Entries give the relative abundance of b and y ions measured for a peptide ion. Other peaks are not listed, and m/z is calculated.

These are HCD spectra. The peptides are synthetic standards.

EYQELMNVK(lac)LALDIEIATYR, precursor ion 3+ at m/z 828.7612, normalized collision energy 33
(175.12,30) y1
(293.11,8) b2
(338.18,7) y2
(421.17,5) b3
(439.23,17) y3
(510.27,26) y4
(623.35,38) y5
(752.39,38) y6
(865.48,38) y7
(980.50,100) y8
(1093.59,29) y9
(1164.63,44) y10

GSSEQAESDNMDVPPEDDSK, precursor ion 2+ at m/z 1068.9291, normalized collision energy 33
(147.11,2) y1
(234.14,4) y2
(349.17,3) y3
(464.20,4) y4
(689.27,2) b7
(690.29,19) y6
(787.35,100) y7
(886.42,7) y8
(1001.44,2) y9
(1448.58,2) y13

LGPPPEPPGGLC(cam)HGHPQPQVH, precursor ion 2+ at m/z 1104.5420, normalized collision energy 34
(156.08,36) y1
(255.15,20) y2
(268.17,20) b3
(365.22,22) b4
(480.26,100) y4
(591.31,20) b6
(705.37,68) y6
(809.39,60) y15^2
(842.43,17) y7
(842.44,17) b9
(899.45,15) y8
(899.46,15) b10
(970.96,48) y18^2
(1019.49,43) y19^2
(1036.51,12) y9
(1366.64,14) y12
(1366.66,14) b14
(1423.66,16) y13
(1520.72,16) y14
(1617.77,70) y15

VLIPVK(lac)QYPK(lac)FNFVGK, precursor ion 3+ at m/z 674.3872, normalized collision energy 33
(147.11,10) y1
(204.13,29) y2
(213.16,100) b2
(303.20,12) y3
(326.24,9) b3
(361.74,3) b6^2
(423.30,2) b4
(450.27,10) y4
(456.25,4) y7^2
(504.78,30) y8^2
(564.31,12) y5
(586.31,6) y9^2
(711.38,28) y6
(722.48,4) b6
(750.40,2) y11^2
(848.46,8) y13^2
(850.54,7) b7
(905.00,2) y14^2
(911.50,11) y7
(1008.55,96) y8
(1013.60,4) b8
(1171.61,23) y9
(1299.67,9) y10
(1499.79,6) y11

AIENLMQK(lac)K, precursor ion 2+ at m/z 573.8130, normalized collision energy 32
(147.11,33) y1
(185.13,100) b2
(303.67,3) y4^2
(314.17,24) b3
(347.23,68) y2
(360.21,5) y5^2
(428.21,17) b4
(475.29,32) y3
(538.29,1) y8^2
(541.30,4) b5
(606.33,64) y4
(672.34,1) b6
(719.41,17) y5
(800.40,1) b7
(833.45,56) y6
(962.50,85) y7
(1075.58,1) y8

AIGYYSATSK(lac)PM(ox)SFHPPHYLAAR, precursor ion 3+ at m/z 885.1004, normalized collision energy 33
(175.12,11) y1
(185.13,22) b2
(242.15,27) b3
(246.16,3) y2
(317.19,5) y3
(405.21,2) b4
(414.23,3) y7^2
(430.28,3) y4
(462.76,8) y8^2
(531.29,2) y9^2
(593.34,5) y5
(648.34,2) y11^2
(730.40,2) y6
(770.38,27) y13^2
(827.45,11) y7
(870.44,3) y14^2
(913.95,5) y15^2
(924.51,100) y8
(964.48,11) y16^2
(1000.00,3) y17^2
(1043.51,8) y18^2
(1061.56,16) y9
(1125.04,3) y19^2
(1208.63,4) y10
(1235.09,2) y21^2
(1295.66,5) y11
(1539.75,7) y13

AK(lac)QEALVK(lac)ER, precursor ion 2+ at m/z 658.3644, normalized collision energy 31
(175.12,33) y1
(272.16,98) b2
(304.16,7) y2
(358.72,1) y5^2
(394.24,1) y6^2
(400.22,23) b3
(504.28,27) y3
(522.79,1) y8^2
(529.26,8) b4
(600.30,7) b5
(603.35,35) y4
(622.85,7) y9^2
(713.38,1) b6
(716.43,32) y5
(787.47,48) y6
(916.51,59) y7
(1044.57,100) y8

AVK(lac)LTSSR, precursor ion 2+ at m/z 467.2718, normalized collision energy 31
(171.11,31) b2
(175.12,8) y1
(262.15,5) y2
(349.18,16) y3
(371.23,36) b3
(382.22,28) y6^2
(431.75,9) y7^2
(450.23,74) y4
(484.31,1) b4
(563.31,100) y5
(585.36,1) b5
(672.39,1) b6
(763.43,89) y6
(862.50,2) y7